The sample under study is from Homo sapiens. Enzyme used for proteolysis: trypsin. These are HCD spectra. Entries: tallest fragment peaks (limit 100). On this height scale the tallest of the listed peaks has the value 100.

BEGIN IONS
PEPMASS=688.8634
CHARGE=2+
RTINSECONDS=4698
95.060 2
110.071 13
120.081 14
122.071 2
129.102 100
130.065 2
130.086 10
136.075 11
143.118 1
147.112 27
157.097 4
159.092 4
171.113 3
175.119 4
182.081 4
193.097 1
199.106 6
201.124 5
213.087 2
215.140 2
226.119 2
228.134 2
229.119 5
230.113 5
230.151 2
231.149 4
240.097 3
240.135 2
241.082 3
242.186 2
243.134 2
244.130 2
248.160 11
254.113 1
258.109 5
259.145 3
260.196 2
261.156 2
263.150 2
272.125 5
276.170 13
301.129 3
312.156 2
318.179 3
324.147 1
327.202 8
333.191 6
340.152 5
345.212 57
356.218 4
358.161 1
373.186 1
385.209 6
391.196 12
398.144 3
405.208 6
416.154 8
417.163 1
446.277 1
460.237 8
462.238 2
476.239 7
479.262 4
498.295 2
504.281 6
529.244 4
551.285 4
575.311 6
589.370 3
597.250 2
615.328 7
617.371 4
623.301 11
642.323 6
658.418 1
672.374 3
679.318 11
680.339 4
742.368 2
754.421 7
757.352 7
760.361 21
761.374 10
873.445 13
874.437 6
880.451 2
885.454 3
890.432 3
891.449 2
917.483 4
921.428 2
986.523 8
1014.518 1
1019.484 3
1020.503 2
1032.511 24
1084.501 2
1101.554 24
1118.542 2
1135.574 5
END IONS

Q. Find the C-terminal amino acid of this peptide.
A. Lysine (K)

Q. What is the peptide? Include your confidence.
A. FKDIIHYDPTK
Confidence in the match: almost certain, 99%

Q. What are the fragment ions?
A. y(1)-H2O (129.102), y(3) (345.212), y(1) (147.112), b(8) (1032.511), y(9) (1101.554), y(6) (760.361), imm. F (120.081), b(2) (276.170), y(7) (873.445), imm. H (110.071), b(3) (391.196), y(5) (623.301), y(2) (248.160), imm. Y (136.075), y(1)-NH3 (130.086), internal HYD (416.154), y(8) (986.523), y(4) (460.237), y(3)-H2O (327.202), y(10)^2 (615.328), b(6) (754.421), internal PT (199.106), b(4) (504.281), internal DI-CO (201.124), internal DI (229.119), b(7) (917.483), internal DIIH (479.262), y(9)^2 (551.285), b(2)-NH3 (259.145), internal PT-CO (171.113), internal HY (301.129), internal KD (244.130), internal DP (213.087), y(2)-H2O (230.151), y(5)^2 (312.156), b(3)-H2O (373.186)